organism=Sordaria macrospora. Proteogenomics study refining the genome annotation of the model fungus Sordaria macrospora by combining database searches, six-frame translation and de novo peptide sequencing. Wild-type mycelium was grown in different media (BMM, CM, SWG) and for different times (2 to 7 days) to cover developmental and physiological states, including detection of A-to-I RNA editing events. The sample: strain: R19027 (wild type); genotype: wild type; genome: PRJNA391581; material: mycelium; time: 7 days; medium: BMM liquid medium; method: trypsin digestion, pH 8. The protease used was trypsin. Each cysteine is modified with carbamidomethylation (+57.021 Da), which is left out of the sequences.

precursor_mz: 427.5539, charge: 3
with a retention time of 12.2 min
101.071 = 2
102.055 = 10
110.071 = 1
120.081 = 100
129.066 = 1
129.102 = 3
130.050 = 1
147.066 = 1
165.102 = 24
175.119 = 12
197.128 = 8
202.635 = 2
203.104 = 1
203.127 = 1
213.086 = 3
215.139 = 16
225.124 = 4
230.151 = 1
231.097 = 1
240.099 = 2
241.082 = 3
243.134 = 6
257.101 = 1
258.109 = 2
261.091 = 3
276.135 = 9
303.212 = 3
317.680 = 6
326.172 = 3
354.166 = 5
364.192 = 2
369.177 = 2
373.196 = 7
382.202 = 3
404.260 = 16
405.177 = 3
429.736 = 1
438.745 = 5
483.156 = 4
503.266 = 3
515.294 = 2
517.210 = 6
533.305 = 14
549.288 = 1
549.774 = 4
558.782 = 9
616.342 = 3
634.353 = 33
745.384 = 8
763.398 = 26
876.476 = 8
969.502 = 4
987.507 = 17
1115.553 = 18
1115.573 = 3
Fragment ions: y1 +R = 175.119 | y2 +K = 303.212 | y3 +T = 404.260 | y3^2+ = 202.635 | y4 +E = 533.305 | y5 +T = 634.353 | y5^2+ = 317.680 | y6 +E = 763.398 | y6^2+ = 382.202 | y7 +L = 876.476 | y7^2+ = 438.745 | y8^2+ +E = 503.266 | b2 +FQ = 276.135 | b3 +E = 405.177 | y4-18 = 515.294 | y5-18 = 616.342 | y6-18 = 745.384 | y6-18^2+ = 373.196 | y7-18^2+ = 429.736 | y8-18 = 987.507 | y9-18 = 1115.573 | y9-17^2+ = 558.782 | internal-ET-28 = 203.104 | internal-ET-18 = 213.086 | internal-EL-28 = 215.139 | internal-EL-18 = 225.124 | internal-TK = 230.151 | internal-ET = 231.097 | internal-QE-18 = 240.099 | internal-EL = 243.134 | internal-QE = 258.109 | imm(Q) = 101.071 | imm(E) = 102.055 | imm(F) = 120.081
Interpretation: FQELETETKR
How sure: 0.99
Modifications: none | Calculated monoisotopic mass: 1279.6408 Da | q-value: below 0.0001 | Precursor neutral mass: 1279.640 Da | Order taken from the database: F1-Q2